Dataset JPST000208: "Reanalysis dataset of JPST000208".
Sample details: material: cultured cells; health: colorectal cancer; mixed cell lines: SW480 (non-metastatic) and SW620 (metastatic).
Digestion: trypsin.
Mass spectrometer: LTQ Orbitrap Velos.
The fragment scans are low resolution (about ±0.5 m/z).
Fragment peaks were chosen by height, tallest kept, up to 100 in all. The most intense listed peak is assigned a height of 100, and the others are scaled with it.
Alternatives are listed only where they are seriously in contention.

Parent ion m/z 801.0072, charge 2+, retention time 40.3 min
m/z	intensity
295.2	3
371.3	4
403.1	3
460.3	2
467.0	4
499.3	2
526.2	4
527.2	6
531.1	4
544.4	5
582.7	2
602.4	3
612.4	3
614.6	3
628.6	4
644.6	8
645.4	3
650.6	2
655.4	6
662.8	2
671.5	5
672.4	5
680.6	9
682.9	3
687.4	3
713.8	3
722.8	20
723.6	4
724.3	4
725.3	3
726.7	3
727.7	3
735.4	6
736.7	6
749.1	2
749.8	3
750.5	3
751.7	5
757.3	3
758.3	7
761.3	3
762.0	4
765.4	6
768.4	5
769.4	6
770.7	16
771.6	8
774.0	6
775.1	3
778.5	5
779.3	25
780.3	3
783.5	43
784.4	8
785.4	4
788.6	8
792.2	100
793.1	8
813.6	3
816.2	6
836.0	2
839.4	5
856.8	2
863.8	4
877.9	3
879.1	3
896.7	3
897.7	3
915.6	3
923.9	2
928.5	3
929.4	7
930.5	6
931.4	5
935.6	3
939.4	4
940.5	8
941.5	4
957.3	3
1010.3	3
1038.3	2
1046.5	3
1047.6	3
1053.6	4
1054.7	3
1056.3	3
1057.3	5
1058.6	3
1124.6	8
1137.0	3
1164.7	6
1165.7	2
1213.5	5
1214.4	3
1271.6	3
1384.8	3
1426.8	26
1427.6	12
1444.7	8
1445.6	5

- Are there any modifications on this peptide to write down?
  No, none.

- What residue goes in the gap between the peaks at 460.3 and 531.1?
  It works out to 70.8, which fits alanine (A) (residue mass 71.0).

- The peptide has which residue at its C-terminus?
  Arginine, R.

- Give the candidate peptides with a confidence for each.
  KIAFAITAIKGVGRR - firm, 99%

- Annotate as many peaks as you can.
  b(3)-18: 295.2
b(4): 460.3
y(5)-18: 526.2
b(5): 531.1
y(6): 672.4
y(13)^2: 680.6
y(7)-17: 768.4
prec-18^2: 792.2
y(8)-17: 839.4
b(9): 929.4
y(9)-17: 940.5
y(9)-17+i: 941.5
y(11)-17: 1124.6
b(12): 1213.5
b(12)+i: 1214.4
y(12)-17: 1271.6
b(14): 1426.8
b(14)+i: 1427.6

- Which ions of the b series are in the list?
  b4, b5, b9, b12 and b14.

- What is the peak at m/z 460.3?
  m/z 460.3 is due to b(4), that is, the first 4 residues (KIAF), charge 1+.

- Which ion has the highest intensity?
  m/z 792.2 is assigned as prec-18^2, that is, the whole peptide after loss of water.